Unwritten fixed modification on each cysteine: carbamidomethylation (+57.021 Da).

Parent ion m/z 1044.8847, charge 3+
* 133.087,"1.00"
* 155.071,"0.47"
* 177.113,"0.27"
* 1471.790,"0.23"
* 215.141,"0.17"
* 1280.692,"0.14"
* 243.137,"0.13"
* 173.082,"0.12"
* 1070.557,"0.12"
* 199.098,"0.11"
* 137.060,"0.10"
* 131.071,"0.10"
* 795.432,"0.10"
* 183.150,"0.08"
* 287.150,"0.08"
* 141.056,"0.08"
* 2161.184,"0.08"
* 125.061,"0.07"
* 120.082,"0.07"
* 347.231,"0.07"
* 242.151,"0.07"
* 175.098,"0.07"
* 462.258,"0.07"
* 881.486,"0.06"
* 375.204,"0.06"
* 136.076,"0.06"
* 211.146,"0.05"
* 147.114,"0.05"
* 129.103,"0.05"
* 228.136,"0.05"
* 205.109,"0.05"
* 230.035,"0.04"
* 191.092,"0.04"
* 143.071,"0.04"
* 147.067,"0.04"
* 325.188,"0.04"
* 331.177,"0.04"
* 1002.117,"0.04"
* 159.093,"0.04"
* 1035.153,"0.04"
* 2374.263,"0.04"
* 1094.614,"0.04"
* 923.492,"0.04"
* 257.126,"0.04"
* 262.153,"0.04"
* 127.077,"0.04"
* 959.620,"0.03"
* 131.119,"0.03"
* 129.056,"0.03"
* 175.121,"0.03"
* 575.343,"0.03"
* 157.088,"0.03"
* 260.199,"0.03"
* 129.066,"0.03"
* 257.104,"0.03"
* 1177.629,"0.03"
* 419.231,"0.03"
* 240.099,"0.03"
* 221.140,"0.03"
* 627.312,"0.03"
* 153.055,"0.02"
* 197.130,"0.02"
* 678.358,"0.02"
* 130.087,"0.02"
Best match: ELLQQM[Oxidation]NVGTRPINLEPIFQGYIDSLK (confidence 0.90)
Mods: oxidation on M6
Formula: C140H226N36O43S
Monoisotopic mass: 3131.6325 Da
Precursor mass error: -0.1 ppm
Share of listed intensity explained: 24%
Protein: Keratin, type II cytoskeletal 2 epidermal (KRT2, P35908)
Species: Homo sapiens
Order not shown by the fragments: E1-L2, L3-V8, G9-E16, P17-I18, G21-Y22
Marked peaks:
ion	m/z
immonium F	120.082
y1-H2O	129.103
y1-NH3	130.087
immonium Y	136.076
y1	147.114
a2	215.141
b2	243.137
y2	260.199
int(PIN)	325.188
y3	347.231
y4	462.258
y5	575.343
y7	795.432
y8	923.492
y9	1070.557
y11	1280.692
y19	2161.184

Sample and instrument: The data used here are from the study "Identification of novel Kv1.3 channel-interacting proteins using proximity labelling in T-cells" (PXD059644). The sample originates from Homo sapiens. Sample details: strain: Jurkat clone E6-1; material: cells; medium: RPMI-1640 with 10% FBS. Proteins were digested with trypsin. Spectra from Q Exactive. Multiply charged fragments may be listed at their singly charged m/z, since the data were charge-deconvoluted.